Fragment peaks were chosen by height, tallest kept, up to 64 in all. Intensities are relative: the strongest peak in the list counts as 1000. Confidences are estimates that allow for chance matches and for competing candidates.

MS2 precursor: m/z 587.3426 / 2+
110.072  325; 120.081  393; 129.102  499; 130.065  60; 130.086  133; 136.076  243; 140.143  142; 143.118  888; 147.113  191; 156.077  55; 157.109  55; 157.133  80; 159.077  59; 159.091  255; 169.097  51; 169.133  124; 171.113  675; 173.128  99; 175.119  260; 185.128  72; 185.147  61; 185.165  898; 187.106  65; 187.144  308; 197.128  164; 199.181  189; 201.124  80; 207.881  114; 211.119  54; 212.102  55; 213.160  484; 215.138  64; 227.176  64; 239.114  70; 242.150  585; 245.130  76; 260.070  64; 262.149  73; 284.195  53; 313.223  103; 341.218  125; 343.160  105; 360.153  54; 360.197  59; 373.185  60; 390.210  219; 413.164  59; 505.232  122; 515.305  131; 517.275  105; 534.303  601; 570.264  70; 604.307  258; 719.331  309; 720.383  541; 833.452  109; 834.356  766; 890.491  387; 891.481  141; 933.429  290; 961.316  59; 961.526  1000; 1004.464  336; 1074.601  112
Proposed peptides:
1. VLAGLWPVYR (99%)
Modifications: none
Mass error: +0.0 ppm
Share of listed intensity explained: 41%
Residues the ladder does not order: P7-Y9
Peak annotations:
  175.119 y1
  534.303 y4
  720.383 y5
  890.491 y7
  961.526 y8
  1074.601 y9
  213.160 b2
  284.195 b3
  341.218 b4
  157.109 y1-18
  517.275 y4-17
  185.165 a2
  313.223 a4
  242.150 LAG internal
  136.076 imm Y
  159.091 imm W

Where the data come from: Digested with trypsin. Spectra from Q Exactive, fragmentation method HCD.